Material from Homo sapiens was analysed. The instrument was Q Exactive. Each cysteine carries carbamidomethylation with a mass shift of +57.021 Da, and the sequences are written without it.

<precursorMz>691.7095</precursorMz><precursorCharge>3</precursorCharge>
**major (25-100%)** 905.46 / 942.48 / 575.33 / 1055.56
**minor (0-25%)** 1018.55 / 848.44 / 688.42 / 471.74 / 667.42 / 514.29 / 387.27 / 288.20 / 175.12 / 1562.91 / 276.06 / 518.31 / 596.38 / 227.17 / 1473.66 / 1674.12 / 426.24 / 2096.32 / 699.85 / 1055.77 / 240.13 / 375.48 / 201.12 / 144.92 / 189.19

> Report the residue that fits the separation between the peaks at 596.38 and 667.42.
The separation is 71.04, consistent with alanine (A) at residue mass 71.04.

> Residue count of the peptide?
Number of residues: 19.

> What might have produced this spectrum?
ILRAAAACDLLGCLGMVIR - 0.99

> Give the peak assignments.
175.12 = y(1) | 227.17 = b(2) | 276.06 = internal-CD | 288.20 = y(2) | 387.27 = y(3) | 471.74 = b(9)++ | 518.31 = y(4) | 575.33 = y(5) | 596.38 = b(6) | 667.42 = b(7) | 688.42 = y(6) | 848.44 = y(7) | 905.46 = y(8) | 942.48 = b(9) | 1018.55 = y(9) | 1055.56 = b(10)